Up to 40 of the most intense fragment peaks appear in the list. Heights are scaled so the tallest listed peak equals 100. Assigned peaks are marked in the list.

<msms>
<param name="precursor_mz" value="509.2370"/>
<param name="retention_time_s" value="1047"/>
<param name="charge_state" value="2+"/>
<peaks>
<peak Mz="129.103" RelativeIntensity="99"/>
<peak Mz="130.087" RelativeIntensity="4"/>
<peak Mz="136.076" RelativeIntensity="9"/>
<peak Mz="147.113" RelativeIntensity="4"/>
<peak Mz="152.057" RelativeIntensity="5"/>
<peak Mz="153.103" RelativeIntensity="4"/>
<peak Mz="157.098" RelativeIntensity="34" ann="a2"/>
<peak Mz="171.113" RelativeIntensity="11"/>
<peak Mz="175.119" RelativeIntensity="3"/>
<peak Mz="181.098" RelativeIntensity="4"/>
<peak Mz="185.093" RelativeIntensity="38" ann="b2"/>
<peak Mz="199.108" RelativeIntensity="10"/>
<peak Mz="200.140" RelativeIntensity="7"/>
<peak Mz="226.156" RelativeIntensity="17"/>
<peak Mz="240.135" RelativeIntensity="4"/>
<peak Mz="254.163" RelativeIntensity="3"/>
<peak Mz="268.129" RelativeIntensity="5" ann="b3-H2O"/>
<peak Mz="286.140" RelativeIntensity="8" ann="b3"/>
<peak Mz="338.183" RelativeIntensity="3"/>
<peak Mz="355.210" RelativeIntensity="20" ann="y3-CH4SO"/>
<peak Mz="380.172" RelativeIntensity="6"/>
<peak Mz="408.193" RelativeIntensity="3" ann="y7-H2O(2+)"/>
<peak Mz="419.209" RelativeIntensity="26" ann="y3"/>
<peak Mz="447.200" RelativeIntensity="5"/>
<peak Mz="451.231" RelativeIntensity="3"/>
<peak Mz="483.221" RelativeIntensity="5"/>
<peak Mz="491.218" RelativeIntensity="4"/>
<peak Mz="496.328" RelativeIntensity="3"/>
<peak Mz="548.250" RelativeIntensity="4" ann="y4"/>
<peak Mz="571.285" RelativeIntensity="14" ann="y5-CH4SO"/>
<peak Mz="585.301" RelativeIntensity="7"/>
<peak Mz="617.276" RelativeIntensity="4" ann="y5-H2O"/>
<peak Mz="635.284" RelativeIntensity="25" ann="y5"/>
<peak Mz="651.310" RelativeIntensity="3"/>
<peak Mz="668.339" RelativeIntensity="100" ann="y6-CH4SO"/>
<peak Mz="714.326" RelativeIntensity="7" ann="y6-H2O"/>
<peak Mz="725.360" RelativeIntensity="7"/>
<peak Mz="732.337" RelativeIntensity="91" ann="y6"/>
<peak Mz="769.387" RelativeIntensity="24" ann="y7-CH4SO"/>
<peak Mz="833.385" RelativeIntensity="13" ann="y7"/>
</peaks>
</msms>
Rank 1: SPTPSEPRM(+15.99)
Assignment confidence: very strong, 99%
Could also be: n/a
Mods: oxidation on M9
Molecular formula: C41H68N12O16S
Monoisotopic mass: 1016.4597 Da
Mass error: -0.2 ppm
Explained intensity: 64%
Backbone bonds with an ion: 5 of 8
Protein: E3 ubiquitin-protein ligase PDZRN3 (PDZRN3, Q9UPQ7)
Position in protein: 911-919
Species: Homo sapiens
Order taken from the database: S1-P2, P7-M9

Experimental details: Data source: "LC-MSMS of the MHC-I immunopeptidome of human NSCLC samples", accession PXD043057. The analysed material came from Homo sapiens. Sample conditions: material: lung tumor tissue; clinical group: non-small cell lung carcinoma; extract: MHC class I immunoprecipitation (W6/32), eluted peptides. Digestion: none; peptides measured without protease treatment. Instrument | orbitrap.